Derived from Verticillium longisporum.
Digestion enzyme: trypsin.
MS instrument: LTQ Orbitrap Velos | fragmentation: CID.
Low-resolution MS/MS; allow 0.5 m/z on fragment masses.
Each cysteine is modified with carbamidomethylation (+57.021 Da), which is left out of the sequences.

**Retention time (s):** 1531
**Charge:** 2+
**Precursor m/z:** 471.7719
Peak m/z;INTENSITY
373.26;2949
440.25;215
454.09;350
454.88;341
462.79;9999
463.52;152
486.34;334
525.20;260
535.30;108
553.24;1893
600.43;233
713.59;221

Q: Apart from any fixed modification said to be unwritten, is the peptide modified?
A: No, there is none to report.

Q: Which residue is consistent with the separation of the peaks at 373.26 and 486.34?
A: Delta = 113.08; match: leucine or isoleucine (L/I) (residue mass 113.08).

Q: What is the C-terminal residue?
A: Arginine (R).

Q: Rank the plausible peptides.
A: QTLNIPTR
Confidence in the match: confident, 99%

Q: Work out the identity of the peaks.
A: {"373.26": "y3", "440.25": "b4-NH3", "462.79": "precursor-H2O 2+", "486.34": "y4", "553.24": "b5-NH3", "600.43": "y5", "713.59": "y6"}

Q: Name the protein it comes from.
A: Pectate lyase (BN1708_008910, A0A0G4N8K3), residues 38 to 45 (other genes whose proteins hold it: 6).

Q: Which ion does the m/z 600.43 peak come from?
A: m/z 600.43 = y5; the last 5 residues (NIPTR), charge 1+.